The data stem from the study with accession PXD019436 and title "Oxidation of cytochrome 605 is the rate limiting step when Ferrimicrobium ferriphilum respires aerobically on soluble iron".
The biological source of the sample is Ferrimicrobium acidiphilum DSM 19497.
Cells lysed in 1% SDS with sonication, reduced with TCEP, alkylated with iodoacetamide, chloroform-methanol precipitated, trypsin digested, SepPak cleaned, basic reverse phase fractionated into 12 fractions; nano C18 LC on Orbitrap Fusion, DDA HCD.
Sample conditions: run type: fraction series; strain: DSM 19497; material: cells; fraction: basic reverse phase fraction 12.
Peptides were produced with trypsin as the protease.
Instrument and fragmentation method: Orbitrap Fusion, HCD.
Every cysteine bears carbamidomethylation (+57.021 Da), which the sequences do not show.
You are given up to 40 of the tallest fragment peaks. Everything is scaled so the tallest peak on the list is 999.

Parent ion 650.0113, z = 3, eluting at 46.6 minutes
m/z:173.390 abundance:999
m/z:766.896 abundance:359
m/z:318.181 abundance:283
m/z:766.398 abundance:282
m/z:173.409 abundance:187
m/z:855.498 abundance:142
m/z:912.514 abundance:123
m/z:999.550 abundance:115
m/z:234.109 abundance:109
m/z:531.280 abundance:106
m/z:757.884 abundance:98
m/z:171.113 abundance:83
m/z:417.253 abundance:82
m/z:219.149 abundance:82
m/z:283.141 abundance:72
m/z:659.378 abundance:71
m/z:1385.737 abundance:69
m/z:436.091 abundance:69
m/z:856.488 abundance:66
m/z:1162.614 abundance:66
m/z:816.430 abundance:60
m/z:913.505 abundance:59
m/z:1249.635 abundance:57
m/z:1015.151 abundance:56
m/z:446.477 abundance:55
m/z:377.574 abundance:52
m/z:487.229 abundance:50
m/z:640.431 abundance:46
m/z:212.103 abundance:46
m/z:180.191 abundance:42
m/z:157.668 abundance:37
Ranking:
1. AVFVPNASYSGPVKPSLSQ | high
Molecular formula: C89H138N22O27
Mass error: +1.0 ppm
Bond coverage: 11 of 18
Protein match: Periplasmic oligopeptide-binding protein (oppA, A0A0D8FXN5)
Location: 278-296
Precursor neutral mass: 1947.012 Da
Order not shown by the fragments: A1-V2, P5-A7, P12-V13, P15-L17, S18-Q19
Annotation:
- 234.109: y2 +SQ
- 531.280: y5 +PSL
- 659.378: y6 +K
- 855.498: y8 +PV
- 912.514: y9 +G
- 999.550: y10 +S
- 1162.614: y11 +Y
- 1249.635: y12 +S
- 766.398: y15++ +PNA
- 171.113: b2 +AV
- 318.181: b3 +F
- 417.253: b4 +V
- 757.884: y15-NH3++
- 212.103: PN internal
- 283.141: PNA internal
- 766.896: y15++ isotope